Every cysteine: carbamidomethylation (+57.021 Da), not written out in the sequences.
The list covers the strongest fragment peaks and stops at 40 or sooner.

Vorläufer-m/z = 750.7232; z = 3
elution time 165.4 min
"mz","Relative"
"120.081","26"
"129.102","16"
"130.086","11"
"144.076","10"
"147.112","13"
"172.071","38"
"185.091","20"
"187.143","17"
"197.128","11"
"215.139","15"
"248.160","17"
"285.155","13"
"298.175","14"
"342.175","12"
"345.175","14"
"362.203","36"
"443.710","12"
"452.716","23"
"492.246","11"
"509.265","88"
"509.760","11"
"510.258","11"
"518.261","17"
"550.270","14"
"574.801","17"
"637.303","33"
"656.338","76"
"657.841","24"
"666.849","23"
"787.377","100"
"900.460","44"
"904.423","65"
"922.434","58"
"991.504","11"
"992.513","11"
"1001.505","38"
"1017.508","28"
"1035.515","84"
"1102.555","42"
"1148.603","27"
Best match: (+43.01)-QLGAHSPSTLLTTLMFFNTK
Est. probability: 99%
Other possibilities: none
Elemental formula: C101H160N26O30S; Error: -1.6 ppm; Matched intensity: 92%; Source protein: Transcriptional regulator QRICH1 (QRICH1, Q2TAL8); Protein's organism: Homo sapiens; Order taken from the database: A4-H5, P7-T9
Peak annotations: y(1) +K (147.112) | y(2) +T (248.160) | y(3) +N (362.203) | y(4) +F (509.265) | y(5) +F (656.338) | y(6) +M (787.377) | y(7) +L (900.460) | y(8) +T (1001.505) | y(9) +T (1102.555) | b(1) +(+43.01)-Q (172.071) | b(2) +L (285.155) | b(3) +G (342.175) | b(5) +AH (550.270) | b(6) +S (637.303) | b(9) +PST (922.434) | b(10) +L (1035.515) | b(10)^2 (518.261) | b(11) +L (1148.603) | b(11)^2 (574.801) | y(1)-18 (129.102) | y(1)-17 (130.086) | y(3)-17 (345.175) | y(4)-17 (492.246) | b(9)-18 (904.423) | b(9)-18^2 (452.716) | b(10)-18 (1017.508) | b(13)-18^2 (666.849) | a(1) (144.076) | internal-SP (185.091) | internal-TL-28 (187.143) | internal-TL-18 (197.128) | internal-TL (215.139) | immonium F (120.081)

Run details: Sample source (organism): Homo sapiens. Sample conditions: run type: fraction series; strain: HEK293; material: cells; dose: 1 mg peptide; fraction: 06. Peptides were generated by digestion with trypsin. The experiment used HCD for fragmentation.